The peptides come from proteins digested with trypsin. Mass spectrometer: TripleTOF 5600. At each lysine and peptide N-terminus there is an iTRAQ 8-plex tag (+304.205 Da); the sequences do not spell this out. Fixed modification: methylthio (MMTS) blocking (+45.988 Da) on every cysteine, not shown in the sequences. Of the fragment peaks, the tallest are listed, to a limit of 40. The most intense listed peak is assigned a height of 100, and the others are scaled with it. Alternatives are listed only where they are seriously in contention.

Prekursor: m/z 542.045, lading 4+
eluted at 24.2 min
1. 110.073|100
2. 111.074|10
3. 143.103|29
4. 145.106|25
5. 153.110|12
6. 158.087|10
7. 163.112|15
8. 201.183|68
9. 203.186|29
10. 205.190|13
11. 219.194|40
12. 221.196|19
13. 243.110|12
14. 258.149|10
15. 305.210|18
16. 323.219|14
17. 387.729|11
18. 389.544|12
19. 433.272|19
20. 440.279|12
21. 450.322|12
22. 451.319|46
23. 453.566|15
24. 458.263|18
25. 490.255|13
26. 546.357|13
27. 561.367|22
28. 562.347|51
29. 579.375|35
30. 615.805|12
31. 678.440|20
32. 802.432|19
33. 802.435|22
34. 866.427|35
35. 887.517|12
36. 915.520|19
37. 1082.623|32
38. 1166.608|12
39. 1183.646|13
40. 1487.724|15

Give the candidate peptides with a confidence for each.
RM(+15.99)EELHNQEVQK [99%]

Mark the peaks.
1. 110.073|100 Imm-H
2. 111.074|10 Imm-H iso1
3. 143.103|29 ?
4. 145.106|25 ?
5. 153.110|12 ?
6. 158.087|10 ?
7. 163.112|15 ?
8. 201.183|68 ?
9. 203.186|29 ?
10. 205.190|13 ?
11. 219.194|40 ?
12. 221.196|19 ?
13. 243.110|12 ?
14. 258.149|10 ?
15. 305.210|18 whole tag
16. 323.219|14 ?
17. 387.729|11 ?
18. 389.544|12 ?
19. 433.272|19 ?
20. 440.279|12 ?
21. 450.322|12 ?
22. 451.319|46 y1
23. 453.566|15 b8^3+
24. 458.263|18 ?
25. 490.255|13 b5^2+
26. 546.357|13 ?
27. 561.367|22 y2-18
28. 562.347|51 y2-17
29. 579.375|35 y2
30. 615.805|12 b7^2+
31. 678.440|20 y3
32. 802.432|19 b4-64
33. 802.435|22 ?
34. 866.427|35 b4
35. 887.517|12 ?
36. 915.520|19 b5-64
37. 1082.623|32 ?
38. 1166.608|12 b7-64
39. 1183.646|13 ?
40. 1487.724|15 b9

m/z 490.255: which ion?
Ion: b5^2+. m/z: 490.255. Corresponds to the first 5 residues (RMEEL), charge 2+.

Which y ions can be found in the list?
y1, y2 and y3.